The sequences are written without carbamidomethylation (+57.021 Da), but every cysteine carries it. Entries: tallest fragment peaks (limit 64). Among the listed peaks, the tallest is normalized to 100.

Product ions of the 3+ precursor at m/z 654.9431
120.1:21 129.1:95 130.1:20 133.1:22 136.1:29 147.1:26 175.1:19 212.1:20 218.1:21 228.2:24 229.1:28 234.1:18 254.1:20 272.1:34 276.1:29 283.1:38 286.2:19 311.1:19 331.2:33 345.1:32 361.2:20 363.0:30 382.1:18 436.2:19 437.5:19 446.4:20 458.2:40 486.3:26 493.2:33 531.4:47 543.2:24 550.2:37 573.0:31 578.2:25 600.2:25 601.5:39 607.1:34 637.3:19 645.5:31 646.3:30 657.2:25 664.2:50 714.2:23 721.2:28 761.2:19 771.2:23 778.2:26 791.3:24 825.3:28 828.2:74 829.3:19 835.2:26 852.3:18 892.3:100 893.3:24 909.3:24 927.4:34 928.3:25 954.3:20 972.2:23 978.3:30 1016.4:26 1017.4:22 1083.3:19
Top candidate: DCSLGGGGGPGGVGGGGGGGGGGM[+15.9949]R (prob. 0.99)
Mods: oxidation on M24
Monoisotopic mass: 1961.8068 Da
Error: +0.3 ppm
Bonds covered: 14 of 24
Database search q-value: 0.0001
Protein match: CCHC-type zinc finger nucleic acid binding protein (CNBP, Q8T8R1)
Position in protein: 19-43
Stretches of unproven order: D1-C2, L4-G9, P10-G12, G22-M24
Fragment assignments:
120.1 21 unknown
129.1 95 unknown
130.1 20 unknown
133.1 22 unknown
136.1 29 unknown
147.1 26 unknown
175.1 19 y1
212.1 20 unknown
218.1 21 unknown
228.2 24 unknown
229.1 28 unknown
234.1 18 unknown
254.1 20 unknown
272.1 34 unknown
276.1 29 b2
283.1 38 unknown
286.2 19 unknown
311.1 19 unknown
331.2 33 unknown
345.1 32 unknown
361.2 20 unknown
363.0 30 b3
382.1 18 unknown
436.2 19 y4
437.5 19 unknown
446.4 20 unknown
458.2 40 b11++ or b4-H2O
486.3 26 unknown
493.2 33 y5
531.4 47 unknown
543.2 24 unknown
550.2 37 y6
573.0 31 unknown
578.2 25 unknown
600.2 25 unknown
601.5 39 y16++
607.1 34 y7
637.3 19 unknown
645.5 31 unknown
646.3 30 unknown
657.2 25 unknown
664.2 50 y8
714.2 23 unknown
721.2 28 y9
761.2 19 b9
771.2 23 unknown
778.2 26 y10
791.3 24 unknown
825.3 28 unknown
828.2 74 unknown
829.3 19 unknown
835.2 26 y11
852.3 18 unknown
892.3 100 y12
893.3 24 y12 13C
909.3 24 unknown
927.4 34 unknown
928.3 25 unknown
954.3 20 b12-H2O
972.2 23 b12
978.3 30 unknown
1016.4 26 unknown
1017.4 22 unknown
1083.3 19 unknown

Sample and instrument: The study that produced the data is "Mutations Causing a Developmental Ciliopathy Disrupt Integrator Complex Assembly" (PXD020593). The study covers Drosophila melanogaster and Homo sapiens. Recorded for this sample: strain: S2. The digest was prepared with trypsin. Note that the instrument was Orbitrap Fusion. Low-resolution MS/MS; allow 0.5 m/z on fragment masses.